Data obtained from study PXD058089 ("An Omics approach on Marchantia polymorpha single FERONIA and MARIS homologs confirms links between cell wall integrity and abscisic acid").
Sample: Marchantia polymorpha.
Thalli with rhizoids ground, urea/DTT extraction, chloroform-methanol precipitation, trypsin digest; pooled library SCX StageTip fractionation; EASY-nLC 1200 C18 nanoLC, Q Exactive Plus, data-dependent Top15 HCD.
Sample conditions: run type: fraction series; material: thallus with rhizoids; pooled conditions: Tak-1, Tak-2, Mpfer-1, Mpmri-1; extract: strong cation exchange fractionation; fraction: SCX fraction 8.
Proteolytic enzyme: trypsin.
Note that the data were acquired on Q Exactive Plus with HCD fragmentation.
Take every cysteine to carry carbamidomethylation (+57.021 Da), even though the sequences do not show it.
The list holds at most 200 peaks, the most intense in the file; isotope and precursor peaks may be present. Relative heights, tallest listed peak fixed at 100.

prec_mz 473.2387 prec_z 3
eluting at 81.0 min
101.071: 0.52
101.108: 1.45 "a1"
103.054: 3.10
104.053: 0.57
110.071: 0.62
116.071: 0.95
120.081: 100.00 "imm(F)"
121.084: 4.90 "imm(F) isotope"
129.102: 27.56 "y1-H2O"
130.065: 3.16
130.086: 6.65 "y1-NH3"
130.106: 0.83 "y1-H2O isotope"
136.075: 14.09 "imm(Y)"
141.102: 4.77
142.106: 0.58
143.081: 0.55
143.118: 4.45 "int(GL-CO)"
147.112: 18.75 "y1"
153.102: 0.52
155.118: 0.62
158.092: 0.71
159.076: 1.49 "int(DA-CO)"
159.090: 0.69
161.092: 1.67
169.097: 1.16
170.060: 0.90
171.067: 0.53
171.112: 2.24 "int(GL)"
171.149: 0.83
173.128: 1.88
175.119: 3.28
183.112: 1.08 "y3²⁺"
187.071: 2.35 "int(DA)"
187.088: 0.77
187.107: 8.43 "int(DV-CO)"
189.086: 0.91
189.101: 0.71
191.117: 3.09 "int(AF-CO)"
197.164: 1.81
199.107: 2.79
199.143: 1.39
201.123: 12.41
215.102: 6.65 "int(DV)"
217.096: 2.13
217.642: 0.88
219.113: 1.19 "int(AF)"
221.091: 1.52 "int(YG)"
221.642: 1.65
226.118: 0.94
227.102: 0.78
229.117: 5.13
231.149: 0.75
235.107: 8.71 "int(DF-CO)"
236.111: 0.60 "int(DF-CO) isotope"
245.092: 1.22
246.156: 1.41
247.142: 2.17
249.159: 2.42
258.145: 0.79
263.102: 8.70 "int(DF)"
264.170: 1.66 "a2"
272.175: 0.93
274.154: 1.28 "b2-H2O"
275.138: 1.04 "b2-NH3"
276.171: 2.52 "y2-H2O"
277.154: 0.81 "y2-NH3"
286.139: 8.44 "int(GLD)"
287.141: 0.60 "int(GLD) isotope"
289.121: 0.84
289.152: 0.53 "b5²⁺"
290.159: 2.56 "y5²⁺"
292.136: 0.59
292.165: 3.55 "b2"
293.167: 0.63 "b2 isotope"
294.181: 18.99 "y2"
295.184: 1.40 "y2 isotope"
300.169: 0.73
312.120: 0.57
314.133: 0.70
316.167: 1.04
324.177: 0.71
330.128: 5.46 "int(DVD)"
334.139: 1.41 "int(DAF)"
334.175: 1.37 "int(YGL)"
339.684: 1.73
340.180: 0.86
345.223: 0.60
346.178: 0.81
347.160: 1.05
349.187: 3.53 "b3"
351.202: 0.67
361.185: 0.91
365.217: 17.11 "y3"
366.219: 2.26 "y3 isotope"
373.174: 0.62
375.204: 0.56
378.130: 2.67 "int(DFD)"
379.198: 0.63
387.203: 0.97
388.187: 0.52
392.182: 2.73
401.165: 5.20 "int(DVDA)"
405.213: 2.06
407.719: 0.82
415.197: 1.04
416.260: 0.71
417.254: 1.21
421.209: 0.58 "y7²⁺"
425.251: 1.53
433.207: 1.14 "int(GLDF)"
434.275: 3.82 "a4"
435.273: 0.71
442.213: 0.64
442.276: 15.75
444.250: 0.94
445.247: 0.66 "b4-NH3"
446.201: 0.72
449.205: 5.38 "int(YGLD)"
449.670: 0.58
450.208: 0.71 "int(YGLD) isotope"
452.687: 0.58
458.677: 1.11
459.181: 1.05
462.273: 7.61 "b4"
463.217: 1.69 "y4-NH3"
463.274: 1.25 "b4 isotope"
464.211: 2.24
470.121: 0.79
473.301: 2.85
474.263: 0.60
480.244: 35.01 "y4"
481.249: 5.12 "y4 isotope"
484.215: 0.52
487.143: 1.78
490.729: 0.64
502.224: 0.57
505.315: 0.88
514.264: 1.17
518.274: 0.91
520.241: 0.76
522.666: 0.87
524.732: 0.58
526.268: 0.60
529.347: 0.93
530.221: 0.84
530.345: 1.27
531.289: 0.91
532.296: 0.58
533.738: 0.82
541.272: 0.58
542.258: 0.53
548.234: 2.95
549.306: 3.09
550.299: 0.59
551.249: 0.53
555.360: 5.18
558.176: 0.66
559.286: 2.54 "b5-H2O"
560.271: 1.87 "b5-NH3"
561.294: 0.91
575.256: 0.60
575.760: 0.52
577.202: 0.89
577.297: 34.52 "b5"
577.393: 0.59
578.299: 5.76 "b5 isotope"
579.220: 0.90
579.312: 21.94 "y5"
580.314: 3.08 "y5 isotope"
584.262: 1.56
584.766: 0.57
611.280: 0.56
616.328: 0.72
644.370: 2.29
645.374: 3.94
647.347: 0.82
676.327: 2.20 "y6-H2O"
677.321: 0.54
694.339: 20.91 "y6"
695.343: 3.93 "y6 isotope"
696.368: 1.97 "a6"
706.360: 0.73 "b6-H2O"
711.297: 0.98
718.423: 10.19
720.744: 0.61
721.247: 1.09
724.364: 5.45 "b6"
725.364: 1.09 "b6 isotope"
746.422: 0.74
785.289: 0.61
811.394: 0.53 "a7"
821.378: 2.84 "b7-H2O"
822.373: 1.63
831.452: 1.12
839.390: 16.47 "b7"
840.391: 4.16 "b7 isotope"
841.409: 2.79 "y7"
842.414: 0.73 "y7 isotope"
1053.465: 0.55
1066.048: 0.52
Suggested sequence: KYGLDFDVDAFK
Confidence: 0.99
Mods: none
Chemical formula: C67H96N14O20
Monoisotopic mass: 1416.6925 Da
Error: +1.2 ppm
Explained intensity: 73%
Backbone bonds with an ion: 10 of 11
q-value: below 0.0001
Observed mass: 1416.694 Da
Stretches of unproven order: K1-Y2
Likely co-fragmented peptide: DLYIPGLR/2 at m/z 473.77, with y1 = 175.119, b2 = 229.117, y3 = 345.223, b3 = 392.182, y4 = 442.276, y5 = 555.360, y6 = 718.423